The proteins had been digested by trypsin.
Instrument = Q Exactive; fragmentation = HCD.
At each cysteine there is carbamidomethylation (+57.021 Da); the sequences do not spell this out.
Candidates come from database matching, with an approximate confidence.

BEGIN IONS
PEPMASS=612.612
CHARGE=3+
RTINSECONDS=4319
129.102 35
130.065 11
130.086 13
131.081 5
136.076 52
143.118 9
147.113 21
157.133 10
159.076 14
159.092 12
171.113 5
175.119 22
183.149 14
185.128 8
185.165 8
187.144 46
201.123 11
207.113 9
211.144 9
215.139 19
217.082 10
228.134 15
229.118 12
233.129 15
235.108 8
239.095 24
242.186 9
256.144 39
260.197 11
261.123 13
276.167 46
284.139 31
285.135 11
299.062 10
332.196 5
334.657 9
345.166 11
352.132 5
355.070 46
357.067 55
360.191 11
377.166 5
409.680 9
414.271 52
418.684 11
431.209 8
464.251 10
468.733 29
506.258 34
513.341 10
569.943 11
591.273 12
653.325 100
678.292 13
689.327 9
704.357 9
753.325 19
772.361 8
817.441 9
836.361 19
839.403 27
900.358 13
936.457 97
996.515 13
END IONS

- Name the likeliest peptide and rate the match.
  GTDKM[+15.9949]FGM[+15.9949]PWFTETR
Confidence: 99%
Alternatives: none

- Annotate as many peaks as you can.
  653.325: y5 | 936.457: y7 | 276.167: y2 | 506.258: y4 | 468.733: y7²⁺ | 839.403: y6 | 175.119: y1 | 836.361: b8-CH4SO | 753.325: b7 | 159.076: b2 | 900.358: b8 | 678.292: b6-H2O | 159.092: immonium W | 591.273: prec-CH4SO³⁺ | 689.327: b7-CH4SO | 431.209: int. PWF | 377.166: b7²⁺ | 352.132: int. M[+15.9949]FG | 131.081: a2